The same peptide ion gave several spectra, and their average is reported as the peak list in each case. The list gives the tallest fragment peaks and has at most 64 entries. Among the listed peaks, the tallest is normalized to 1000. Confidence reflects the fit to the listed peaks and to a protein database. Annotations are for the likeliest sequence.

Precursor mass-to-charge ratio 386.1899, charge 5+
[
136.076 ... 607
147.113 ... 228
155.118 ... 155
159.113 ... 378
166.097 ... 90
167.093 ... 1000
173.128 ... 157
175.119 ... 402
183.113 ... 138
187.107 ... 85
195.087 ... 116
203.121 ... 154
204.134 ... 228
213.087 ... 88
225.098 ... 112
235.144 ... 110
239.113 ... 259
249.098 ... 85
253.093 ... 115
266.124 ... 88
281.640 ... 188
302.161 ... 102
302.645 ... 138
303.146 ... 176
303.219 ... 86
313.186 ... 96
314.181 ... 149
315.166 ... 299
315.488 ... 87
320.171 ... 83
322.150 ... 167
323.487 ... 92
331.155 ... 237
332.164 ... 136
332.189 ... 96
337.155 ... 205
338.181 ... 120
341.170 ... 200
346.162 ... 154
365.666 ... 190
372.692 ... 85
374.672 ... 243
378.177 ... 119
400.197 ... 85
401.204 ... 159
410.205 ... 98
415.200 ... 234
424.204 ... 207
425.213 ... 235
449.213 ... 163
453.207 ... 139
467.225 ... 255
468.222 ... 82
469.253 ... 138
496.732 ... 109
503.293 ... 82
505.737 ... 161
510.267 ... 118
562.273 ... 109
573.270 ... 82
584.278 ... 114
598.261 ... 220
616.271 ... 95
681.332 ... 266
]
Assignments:
147.113	y1+
204.134	y2+
332.189	y3+
469.253	y4+
584.278	y5+
681.332	y6+
341.170	y6++
239.113	b2+
338.181	b3+
467.225	b4+
331.155	b5++
374.672	b6++
424.204	b7++
505.737	b8++
187.107	y2-NH3+
314.181	y3-H2O+
315.166	y3-NH3+
332.164	y6-H2O++
320.171	b3-H2O+
449.213	b4-H2O+
322.150	b5-H2O++
365.666	b6-H2O++
415.200	b7-H2O++
496.732	b8-H2O++
213.087	internal PD
225.098	internal DH-CO
253.093	internal DH
266.124	internal HQ
400.197	internal YVH
136.076	Imm-Y
468.222	b4+ isotope
Top candidate: HTVEH[+57.0215]SVYVHPDHQGK
Confidence: high, 95%
Next best: n/a
Formula: C84H123N27O26
Intensity explained: 50%
Backbone bonds with an ion: 13 of 15
Order taken from the database: H1-T2, V9-H10

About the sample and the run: The origin of the sample is Escherichia coli. Fragmentation type: HCD.